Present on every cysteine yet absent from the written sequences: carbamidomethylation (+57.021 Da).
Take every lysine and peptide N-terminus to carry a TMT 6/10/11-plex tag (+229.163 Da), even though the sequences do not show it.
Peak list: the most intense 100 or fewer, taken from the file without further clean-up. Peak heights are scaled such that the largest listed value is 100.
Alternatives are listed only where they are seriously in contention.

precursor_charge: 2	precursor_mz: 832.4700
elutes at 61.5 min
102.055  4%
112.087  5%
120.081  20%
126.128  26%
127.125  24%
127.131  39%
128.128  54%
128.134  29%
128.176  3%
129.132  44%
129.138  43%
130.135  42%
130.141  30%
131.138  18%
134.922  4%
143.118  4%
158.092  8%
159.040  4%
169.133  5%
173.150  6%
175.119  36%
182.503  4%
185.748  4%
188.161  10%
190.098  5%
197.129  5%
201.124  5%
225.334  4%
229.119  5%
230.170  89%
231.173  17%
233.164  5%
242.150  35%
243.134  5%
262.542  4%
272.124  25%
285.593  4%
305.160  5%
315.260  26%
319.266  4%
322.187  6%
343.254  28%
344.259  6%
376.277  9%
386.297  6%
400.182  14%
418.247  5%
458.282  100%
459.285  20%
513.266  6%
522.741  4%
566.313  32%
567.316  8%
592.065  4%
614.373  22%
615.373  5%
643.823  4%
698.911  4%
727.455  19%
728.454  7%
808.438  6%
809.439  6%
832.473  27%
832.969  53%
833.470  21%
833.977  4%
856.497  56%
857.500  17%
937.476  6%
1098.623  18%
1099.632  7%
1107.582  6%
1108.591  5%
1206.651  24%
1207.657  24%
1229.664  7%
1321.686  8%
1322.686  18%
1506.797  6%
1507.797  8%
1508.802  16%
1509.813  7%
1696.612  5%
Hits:
* LDVGLELEMLFR (0.99)
PTMs: only the fixed ones; Elemental formula: C73[13C]4H127N16[15N]O21S; Error: +2.2 ppm; Cleavages seen: 10 of 11; Organism: Mus musculus; Precursor neutral mass: 1662.925 Da; Stretches of unproven order: L7-E8
Explained peaks: 175.119: y1 | 322.187: y2 | 566.313: y4 | 808.438: y6 | 937.476: y7 | 1107.582: y9 | 1206.651: y10 | 1321.686: y11 | 343.254: b1 | 458.282: b2 | 614.373: b4 | 727.455: b5 | 856.497: b6 | 1098.623: b8 | 1229.664: b9 | 158.092: y1-NH3 | 305.160: y2-NH3 | 418.247: y3-NH3 | 315.260: a1 | 832.473: precursor(2+) | 243.134: LE internal | 272.124: DVG internal | 102.055: immonium E | 112.087: immonium R-NH3 | 120.081: immonium F | 230.170: whole tag | 126.128: tag reporter | 127.125: tag reporter | 127.131: tag reporter | 128.128: tag reporter | 128.134: tag reporter | 129.132: tag reporter | 129.138: tag reporter | 130.135: tag reporter | 130.141: tag reporter | 131.138: tag reporter | 231.173: whole tag iso1 | 344.259: b1 iso1 | 459.285: b2 iso1 | 567.316: y4 iso1 | 615.373: b4 iso1 | 728.454: b5 iso1 | 809.439: y6 iso1 | 832.969: precursor(2+) iso1 | 833.470: precursor(2+) iso2 | 833.977: precursor(2+) iso3 | 857.500: b6 iso1 | 1099.632: b8 iso1 | 1108.591: y9 iso1 | 1207.657: y10 iso1

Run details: Species of origin: Mus musculus. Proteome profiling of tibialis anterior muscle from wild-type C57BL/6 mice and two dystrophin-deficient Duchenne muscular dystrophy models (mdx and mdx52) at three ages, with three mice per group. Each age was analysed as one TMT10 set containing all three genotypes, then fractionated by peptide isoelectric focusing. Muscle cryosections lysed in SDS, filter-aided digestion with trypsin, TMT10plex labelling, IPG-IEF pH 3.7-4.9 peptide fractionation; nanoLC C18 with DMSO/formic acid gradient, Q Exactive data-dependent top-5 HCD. Conditions of this sample: strain: C57BL/6 background; material: tibialis anterior muscle; health: mixed: healthy and Duchenne muscular dystrophy models; time: 16 weeks of age; multiplexed genotypes: wild type, mdx, mdx52 (3 mice each); fraction: IEF fraction 21. The protein sample was treated with trypsin for digestion. Data were collected with HCD fragmentation on Q Exactive.